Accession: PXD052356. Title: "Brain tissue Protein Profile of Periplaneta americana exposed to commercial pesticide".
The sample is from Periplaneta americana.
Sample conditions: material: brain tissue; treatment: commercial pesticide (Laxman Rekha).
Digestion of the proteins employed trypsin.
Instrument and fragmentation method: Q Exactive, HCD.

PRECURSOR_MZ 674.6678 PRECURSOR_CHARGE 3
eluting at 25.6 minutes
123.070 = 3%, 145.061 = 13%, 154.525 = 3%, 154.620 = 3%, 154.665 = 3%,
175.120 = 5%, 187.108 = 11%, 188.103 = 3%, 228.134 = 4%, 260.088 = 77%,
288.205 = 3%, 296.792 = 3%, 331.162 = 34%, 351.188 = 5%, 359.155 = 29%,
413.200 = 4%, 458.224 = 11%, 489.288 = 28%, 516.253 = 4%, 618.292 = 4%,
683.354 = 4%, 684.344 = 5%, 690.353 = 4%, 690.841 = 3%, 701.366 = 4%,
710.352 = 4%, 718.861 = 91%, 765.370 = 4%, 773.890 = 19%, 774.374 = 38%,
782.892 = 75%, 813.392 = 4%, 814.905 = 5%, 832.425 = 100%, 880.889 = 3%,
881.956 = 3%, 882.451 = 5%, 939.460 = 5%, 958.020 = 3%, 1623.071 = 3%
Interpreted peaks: 832.425 y15^2 | 718.861 y13^2 | 260.088 b3 | 782.892 y14^2 | 774.374 y14-17^2 | 331.162 a4 | 359.155 b4 | 489.288 y4 | 773.890 y14-18^2 | 145.061 b2 | 458.224 b5 | 175.120 y1 | 684.344 y6-17 | 351.188 y6^2 | 939.460 y17^2 | 882.451 y16^2+i | 701.366 y6 | 228.134 int(VQ) | 710.352 y13-17^2 | 690.353 y12^2 | 683.354 y6-18 | 813.392 y7-17 | 881.956 y16^2
Putative peptide: SGDVVQGSYSLVEPDGTRR
Assignment confidence: 0.99
Mods: none; Formula: C84H136N26O32; Monoisotopic mass: 2020.9814 Da